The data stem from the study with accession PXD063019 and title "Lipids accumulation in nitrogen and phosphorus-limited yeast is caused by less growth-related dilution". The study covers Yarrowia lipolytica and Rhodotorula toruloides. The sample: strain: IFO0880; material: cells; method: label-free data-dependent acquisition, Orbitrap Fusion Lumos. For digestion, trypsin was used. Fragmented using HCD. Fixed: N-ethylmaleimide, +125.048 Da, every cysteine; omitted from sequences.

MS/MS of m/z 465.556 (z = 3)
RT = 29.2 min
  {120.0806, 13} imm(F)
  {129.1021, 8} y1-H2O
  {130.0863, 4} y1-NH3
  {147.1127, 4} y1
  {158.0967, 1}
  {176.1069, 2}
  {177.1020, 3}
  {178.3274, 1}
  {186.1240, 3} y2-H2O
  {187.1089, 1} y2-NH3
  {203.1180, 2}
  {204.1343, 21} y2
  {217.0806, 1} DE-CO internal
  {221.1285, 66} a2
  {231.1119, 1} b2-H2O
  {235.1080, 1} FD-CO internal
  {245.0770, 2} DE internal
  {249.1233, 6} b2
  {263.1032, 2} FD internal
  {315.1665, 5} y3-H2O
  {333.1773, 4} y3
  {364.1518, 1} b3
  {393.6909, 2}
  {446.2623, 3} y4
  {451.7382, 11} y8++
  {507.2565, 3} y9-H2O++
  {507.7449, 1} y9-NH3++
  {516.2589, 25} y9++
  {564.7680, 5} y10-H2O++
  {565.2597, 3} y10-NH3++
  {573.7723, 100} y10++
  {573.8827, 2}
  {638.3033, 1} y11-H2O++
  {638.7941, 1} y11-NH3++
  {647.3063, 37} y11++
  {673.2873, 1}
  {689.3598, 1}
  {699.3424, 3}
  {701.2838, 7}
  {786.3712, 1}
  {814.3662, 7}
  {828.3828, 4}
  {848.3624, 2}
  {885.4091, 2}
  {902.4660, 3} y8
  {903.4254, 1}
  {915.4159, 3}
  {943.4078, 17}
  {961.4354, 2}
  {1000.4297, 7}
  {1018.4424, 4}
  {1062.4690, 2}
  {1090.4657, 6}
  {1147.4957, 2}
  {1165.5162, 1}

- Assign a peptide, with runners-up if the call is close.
  TFDEGRNELEGK (prob. 99%)